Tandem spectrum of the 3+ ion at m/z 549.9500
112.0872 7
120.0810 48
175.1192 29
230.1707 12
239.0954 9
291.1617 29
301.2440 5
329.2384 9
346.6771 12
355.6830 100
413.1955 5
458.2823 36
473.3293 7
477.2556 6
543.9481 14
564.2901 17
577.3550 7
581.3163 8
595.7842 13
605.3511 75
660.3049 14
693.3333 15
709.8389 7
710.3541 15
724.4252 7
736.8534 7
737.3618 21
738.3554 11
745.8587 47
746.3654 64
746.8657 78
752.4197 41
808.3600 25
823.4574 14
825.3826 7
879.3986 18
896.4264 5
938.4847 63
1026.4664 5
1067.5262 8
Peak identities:
mz,ion
112.09,imm(R-17)
120.08,imm(F)
175.12,y1
230.17,whole tag
291.16,y4^2+
301.24,a1
329.24,b1
346.68,y5-18^2+
355.68,y5^2+
413.20,y6^2+
458.28,b2
477.26,y3-17
543.95,prec-18^3+
564.29,y4-17
577.36,a3
581.32,y4
595.78,y9^2+
605.35,b3
660.30,y10^2+
693.33,y5-17
710.35,y5
724.43,a4
737.36,b10^2+
752.42,b4
808.36,y6-17
823.46,b5
825.38,y6
879.40,y7-17
896.43,y7
938.48,b6
1026.47,y8-17
1067.53,b7
Top candidate: [TMT6plex]-VEFFADESYRR
Certainty: very high
Modified residues: a TMT 6/10/11-plex tag on the N-terminus; Intensity explained: 75%; Backbone bonds with an ion: 8 of 10; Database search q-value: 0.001; Protein: Pherophorin domain-containing protein (CHLRE_06g299150v5, A0A2K3DQU3); Protein's organism: Chlamydomonas reinhardtii; Order not fixed by the main ion series: S8-R10

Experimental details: Sample origin: Chlamydomonas reinhardtii. Experimental condition: material: extracellular vesicles from culture medium. Digestion enzyme: trypsin. Mass spectrometer: Orbitrap Fusion. Fragmentation method: HCD.